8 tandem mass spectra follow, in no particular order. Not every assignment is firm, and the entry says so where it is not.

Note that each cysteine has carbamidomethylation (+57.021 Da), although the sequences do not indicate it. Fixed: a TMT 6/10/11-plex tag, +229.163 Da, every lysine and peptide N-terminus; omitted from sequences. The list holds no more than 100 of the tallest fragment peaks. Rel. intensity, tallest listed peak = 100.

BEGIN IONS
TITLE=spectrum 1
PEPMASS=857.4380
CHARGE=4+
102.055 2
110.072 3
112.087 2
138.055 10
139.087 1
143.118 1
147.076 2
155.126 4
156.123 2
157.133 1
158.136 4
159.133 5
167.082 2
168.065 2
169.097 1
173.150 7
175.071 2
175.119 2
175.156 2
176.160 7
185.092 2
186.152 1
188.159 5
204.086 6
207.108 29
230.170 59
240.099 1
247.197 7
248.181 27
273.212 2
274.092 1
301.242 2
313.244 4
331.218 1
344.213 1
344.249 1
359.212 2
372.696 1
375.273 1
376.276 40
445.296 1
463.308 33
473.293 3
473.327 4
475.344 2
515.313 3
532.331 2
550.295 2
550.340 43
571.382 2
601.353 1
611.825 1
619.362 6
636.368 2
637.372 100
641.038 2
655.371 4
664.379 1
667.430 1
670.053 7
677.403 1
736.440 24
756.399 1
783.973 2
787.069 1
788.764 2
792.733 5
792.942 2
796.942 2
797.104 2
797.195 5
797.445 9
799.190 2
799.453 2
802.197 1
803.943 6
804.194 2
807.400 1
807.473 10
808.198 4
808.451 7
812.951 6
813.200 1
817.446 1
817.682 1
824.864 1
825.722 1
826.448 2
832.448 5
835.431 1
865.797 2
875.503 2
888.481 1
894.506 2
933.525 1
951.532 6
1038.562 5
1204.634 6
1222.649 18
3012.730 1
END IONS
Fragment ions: none made
Sequence: unidentified

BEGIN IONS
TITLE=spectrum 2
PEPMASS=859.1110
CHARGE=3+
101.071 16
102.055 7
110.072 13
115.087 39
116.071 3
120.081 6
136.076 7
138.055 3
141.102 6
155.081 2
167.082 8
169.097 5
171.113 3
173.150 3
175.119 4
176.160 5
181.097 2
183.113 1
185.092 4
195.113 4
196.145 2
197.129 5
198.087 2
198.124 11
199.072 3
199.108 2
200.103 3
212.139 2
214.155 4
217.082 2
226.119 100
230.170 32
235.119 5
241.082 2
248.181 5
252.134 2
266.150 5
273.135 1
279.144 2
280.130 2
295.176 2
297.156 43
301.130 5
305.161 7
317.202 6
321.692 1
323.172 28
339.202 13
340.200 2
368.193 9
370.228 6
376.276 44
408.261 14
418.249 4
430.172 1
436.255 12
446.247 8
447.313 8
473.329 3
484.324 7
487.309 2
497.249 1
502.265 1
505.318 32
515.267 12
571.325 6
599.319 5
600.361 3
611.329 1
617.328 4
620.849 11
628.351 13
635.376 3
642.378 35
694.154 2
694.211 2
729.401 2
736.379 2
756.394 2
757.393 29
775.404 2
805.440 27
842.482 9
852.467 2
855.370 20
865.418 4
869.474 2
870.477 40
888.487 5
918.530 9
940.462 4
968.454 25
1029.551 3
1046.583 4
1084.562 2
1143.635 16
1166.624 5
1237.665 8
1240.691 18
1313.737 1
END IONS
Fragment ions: 376.276 (y1 +K), 505.318 (y2 +E), 642.378 (y3 +H), 321.692 (y3^2), 805.440 (y4 +Y), 918.530 (y5 +I), 1046.583 (y6 +Q), 1143.635 (y7 +P), 1240.691 (y8 +P), 620.849 (y8^2), 317.202 (b1 +S), 446.247 (b2 +E), 855.370 (b5 +S(+79.97)LE), 968.454 (b6 +L), 487.309 (y2-H2O), 1029.551 (y6-NH3), 852.467 (y13-NH3^2), 515.267 (b3-H3PO4), 628.351 (b4-H3PO4), 757.393 (b5-H3PO4), 870.477 (b6-H3PO4), 1166.624 (b9-H3PO4), 1237.665 (b10-H3PO4), 418.249 (a2), 940.462 (a6), 141.102 (internal-AP-CO), 169.097 (internal-AP), 195.113 (internal-PP), 198.124 (internal-PQ-CO), 200.103 (internal-QA), 226.119 (internal-PQ), 266.150 (internal-APP), 273.135 (internal-YH-CO), 297.156 (internal-PQA), 301.130 (internal-YH), 323.172 (internal-PPQ), 339.202 (internal-LPQ), 368.193 (internal-PQAA), 430.172 (internal-YHE), 436.255 (internal-PPQI), 502.265 (internal-PQIY), 599.319 (internal-PPQIY), 736.379 (internal-PPQIYH), 101.071 (immonium Q), 102.055 (immonium E), 110.072 (immonium H), 136.076 (immonium Y), 230.170 (intact tag), 340.200 (internal-LPQ 13C)
Sequence: SES(+79.97)LELPQAAPPQIYHEK [very strong, 99%]
Cleavages seen: 12 of 17
Organism: Homo sapiens
Stretches of unproven order: S3-E5, P7-A10

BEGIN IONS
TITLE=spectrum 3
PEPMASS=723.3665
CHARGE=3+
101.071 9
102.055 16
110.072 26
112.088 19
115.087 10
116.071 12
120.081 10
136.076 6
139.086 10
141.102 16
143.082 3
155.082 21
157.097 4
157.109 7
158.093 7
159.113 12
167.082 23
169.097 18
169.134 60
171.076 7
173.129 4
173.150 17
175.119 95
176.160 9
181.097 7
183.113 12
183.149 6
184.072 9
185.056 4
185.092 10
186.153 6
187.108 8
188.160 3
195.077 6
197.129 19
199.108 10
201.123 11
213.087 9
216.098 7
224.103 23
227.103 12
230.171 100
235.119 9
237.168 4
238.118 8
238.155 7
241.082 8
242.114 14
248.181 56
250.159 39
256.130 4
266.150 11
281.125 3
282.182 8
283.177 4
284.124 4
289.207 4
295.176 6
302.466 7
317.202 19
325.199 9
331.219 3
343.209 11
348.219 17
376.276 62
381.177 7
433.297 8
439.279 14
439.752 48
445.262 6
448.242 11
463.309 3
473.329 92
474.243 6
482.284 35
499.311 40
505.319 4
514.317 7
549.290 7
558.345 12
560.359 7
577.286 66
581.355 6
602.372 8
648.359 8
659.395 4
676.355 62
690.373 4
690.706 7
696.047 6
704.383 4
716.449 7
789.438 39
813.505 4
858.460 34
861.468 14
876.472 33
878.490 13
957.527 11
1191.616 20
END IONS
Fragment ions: 175.119 (y1 +R), 331.219 (y2 +R), 499.311 (y4 +PA), 250.159 (y4^2), 348.219 (y6^2 +PV), 317.202 (b1 +S), 448.242 (b2 +M), 577.286 (b3 +E), 676.355 (b4 +V), 789.438 (b5 +L), 876.472 (b6 +S), 1191.616 (b9 +VTD), 157.109 (y1-H2O), 158.093 (y1-NH3), 482.284 (y4-NH3), 581.355 (y5-NH3), 878.490 (y9-H3PO4), 439.752 (y9-H3PO4^2), 858.460 (b6-H2O), 957.527 (b7-H2O), 289.207 (a1), 549.290 (a3), 648.359 (a4), 690.373 (prec-H3PO4^3), 325.199 (internal-PAR), 102.055 (immonium E), 112.088 (immonium R-NH3), 230.171 (intact tag), 690.706 (prec-H3PO4^3 13C)
Sequence: SMEVLSVTDGGS(+79.97)PVPARR picked at isotope +1 [very strong, 99%]
Cleavages seen: 11 of 17
Organism: Homo sapiens
Stretches of unproven order: V7-D9, G10-S12, P13-V14, P15-A16

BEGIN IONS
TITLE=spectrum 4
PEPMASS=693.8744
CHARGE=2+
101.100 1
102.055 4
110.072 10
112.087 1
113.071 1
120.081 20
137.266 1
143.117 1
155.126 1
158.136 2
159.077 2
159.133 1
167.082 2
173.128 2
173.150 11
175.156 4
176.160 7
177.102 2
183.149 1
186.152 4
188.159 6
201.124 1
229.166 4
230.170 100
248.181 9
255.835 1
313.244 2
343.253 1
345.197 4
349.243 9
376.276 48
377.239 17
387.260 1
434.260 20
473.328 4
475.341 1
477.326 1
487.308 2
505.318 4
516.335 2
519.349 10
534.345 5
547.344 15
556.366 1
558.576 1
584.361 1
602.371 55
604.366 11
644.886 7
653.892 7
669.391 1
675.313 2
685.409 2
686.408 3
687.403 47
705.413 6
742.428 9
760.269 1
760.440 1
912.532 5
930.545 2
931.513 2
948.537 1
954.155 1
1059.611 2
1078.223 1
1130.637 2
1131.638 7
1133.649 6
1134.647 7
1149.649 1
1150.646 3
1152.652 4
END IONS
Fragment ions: 376.276 (y1 +K), 505.318 (y2 +E), 602.371 (y3 +P), 377.239 (b1 +F), 434.260 (b2 +G), 547.344 (b3 +L), 604.366 (b4 +G), 487.308 (y2-H2O), 584.361 (y3-H2O), 685.409 (y4-H3PO4), 742.428 (y5-H3PO4), 912.532 (y7-H3PO4), 687.403 (b5-H3PO4), 349.243 (a1), 519.349 (a3), 644.886 (prec-H3PO4^2), 102.055 (immonium E), 120.081 (immonium F), 230.170 (intact tag)
Sequence: FGLGT(+79.97)PEK [very strong, 99%]
Cleavages seen: 7 of 7
Organism: Homo sapiens
Stretches of unproven order: none

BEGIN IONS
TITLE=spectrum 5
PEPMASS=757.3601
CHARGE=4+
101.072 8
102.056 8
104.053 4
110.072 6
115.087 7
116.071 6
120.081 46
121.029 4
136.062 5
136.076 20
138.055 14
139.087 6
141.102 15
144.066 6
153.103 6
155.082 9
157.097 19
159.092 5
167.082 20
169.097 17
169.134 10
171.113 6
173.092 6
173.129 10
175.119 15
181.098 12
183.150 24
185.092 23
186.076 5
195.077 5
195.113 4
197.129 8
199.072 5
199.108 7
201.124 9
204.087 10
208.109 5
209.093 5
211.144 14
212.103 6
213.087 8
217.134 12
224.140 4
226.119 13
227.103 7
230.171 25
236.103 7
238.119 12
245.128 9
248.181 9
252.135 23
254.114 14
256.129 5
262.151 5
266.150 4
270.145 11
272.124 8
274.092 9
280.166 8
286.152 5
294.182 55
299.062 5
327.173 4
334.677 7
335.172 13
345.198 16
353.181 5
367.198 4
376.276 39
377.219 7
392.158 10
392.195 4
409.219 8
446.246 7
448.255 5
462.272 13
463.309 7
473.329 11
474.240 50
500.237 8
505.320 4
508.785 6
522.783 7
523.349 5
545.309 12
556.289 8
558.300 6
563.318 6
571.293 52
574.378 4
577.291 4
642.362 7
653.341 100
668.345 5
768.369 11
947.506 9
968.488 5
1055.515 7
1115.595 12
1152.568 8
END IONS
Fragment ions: none made
Sequence: no reliable match

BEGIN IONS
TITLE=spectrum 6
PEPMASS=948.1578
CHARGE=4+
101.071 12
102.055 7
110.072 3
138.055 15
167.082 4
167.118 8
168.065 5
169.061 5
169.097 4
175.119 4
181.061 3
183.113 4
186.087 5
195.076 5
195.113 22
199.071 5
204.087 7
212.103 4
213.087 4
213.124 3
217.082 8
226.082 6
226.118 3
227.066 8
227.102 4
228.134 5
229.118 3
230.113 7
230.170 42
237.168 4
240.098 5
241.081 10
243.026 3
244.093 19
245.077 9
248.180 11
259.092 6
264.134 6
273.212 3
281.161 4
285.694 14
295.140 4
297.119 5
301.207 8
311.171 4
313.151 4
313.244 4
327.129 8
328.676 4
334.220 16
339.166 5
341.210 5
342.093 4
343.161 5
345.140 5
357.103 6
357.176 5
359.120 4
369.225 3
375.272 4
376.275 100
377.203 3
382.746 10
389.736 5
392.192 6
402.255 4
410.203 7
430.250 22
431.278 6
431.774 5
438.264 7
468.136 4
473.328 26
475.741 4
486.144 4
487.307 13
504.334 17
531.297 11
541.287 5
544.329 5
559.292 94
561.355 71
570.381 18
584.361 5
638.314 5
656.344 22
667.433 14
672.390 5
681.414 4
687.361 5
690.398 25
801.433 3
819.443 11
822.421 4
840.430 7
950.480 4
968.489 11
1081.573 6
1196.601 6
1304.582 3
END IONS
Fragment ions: none made
Sequence: unknown

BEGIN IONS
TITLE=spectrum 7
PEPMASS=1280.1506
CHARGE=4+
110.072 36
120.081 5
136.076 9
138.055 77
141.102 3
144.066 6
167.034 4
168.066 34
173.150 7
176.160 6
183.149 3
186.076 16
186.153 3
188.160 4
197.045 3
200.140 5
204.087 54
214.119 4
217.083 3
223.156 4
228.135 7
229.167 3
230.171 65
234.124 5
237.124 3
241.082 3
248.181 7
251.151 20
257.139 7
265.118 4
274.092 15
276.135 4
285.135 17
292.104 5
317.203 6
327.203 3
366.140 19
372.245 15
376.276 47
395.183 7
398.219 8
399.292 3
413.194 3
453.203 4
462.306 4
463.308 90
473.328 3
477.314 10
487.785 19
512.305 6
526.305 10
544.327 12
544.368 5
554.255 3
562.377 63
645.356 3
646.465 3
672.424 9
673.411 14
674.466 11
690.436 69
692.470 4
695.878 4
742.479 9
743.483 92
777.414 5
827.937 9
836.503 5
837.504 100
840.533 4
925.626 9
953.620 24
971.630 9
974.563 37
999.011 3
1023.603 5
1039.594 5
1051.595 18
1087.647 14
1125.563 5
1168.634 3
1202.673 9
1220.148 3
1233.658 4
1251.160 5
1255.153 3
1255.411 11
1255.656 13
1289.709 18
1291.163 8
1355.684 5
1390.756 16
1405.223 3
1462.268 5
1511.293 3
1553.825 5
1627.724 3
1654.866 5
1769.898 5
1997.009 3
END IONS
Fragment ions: 376.276 (y1 +K), 463.308 (y2 +S), 562.377 (y3 +V), 690.436 (y4 +Q), 837.504 (y5 +F), 974.563 (y6 +H), 487.785 (y6^2), 1087.647 (y7 +L), 544.327 (y7^2), 1202.673 (y8 +D), 1289.709 (y9 +S), 645.356 (y9^2), 1390.756 (y10 +T), 695.878 (y10^2), 1553.825 (y11 +Y), 777.414 (y11^2), 1654.866 (y12 +T), 827.937 (y12^2), 1769.898 (y13 +D), 1997.009 (y15 +NL), 999.011 (y15^2), 317.203 (b1 +S), 674.466 (b2 +K), 1051.595 (b5 +S(+79.97)PL), 526.305 (b5^2), 223.156 (y2-H2O^2), 544.368 (y3-H2O), 672.424 (y4-H2O), 673.411 (y4-NH3), 743.483 (b3-H3PO4), 372.245 (b3-H3PO4^2), 840.533 (b4-H3PO4), 953.620 (b5-H3PO4), 477.314 (b5-H3PO4^2), 1039.594 (b13-H3PO4^2), 1168.634 (b15-H3PO4^2), 1405.223 (b19-H3PO4^2), 1511.293 (b21-H3PO4^2), 646.465 (a2), 1023.603 (a5), 1255.153 (prec-H3PO4^4), 200.140 (internal-NL-CO), 214.119 (internal-VN), 217.083 (internal-DT), 228.135 (internal-NL), 237.124 (internal-TY-CO), 251.151 (internal-LH), 257.139 (internal-HF-CO), 265.118 (internal-TY), 276.135 (internal-FQ), 285.135 (internal-HF), 327.203 (internal-LVN), 398.219 (internal-LHF), 413.194 (internal-HFQ), 453.203 (internal-PPEE), 110.072 (immonium H), 120.081 (immonium F), 136.076 (immonium Y), 230.171 (intact tag), 1255.411 (prec-H3PO4^4 13C), 1255.656 (prec-H3PO4^4 13C2)
Sequence: SKS(+79.97)PLPPEEEAKDEEEDQTLVNLDTYTSDLHFQVSK picked at isotope +2 [very strong, 98%]
Cleavages seen: 17 of 35
Organism: Homo sapiens
Stretches of unproven order: S3-L5, P6-V21, N22-L23

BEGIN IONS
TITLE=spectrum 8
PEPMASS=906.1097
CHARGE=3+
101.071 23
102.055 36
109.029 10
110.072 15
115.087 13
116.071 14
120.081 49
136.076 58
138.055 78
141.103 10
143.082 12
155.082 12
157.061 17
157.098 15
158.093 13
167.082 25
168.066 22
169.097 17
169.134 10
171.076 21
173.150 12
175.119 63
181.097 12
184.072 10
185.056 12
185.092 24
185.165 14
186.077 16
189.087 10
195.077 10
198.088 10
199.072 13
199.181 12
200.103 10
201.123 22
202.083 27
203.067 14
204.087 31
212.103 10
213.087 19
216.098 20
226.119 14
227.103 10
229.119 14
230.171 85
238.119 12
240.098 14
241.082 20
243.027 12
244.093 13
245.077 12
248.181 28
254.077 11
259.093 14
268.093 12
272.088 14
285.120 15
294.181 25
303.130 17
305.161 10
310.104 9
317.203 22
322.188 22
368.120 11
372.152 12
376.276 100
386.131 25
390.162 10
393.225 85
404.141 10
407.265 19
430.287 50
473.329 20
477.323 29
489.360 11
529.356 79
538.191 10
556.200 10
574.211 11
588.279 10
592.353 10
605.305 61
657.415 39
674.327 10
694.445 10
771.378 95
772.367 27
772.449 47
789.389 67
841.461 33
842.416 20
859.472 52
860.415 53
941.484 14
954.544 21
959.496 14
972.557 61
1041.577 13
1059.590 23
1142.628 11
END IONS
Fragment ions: none made
Sequence: unassigned

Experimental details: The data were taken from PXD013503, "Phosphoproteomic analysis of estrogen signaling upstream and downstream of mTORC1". Sample organism: Homo sapiens. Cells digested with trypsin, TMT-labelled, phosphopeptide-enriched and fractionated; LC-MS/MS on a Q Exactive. Measurements were performed with Q Exactive as the instrument.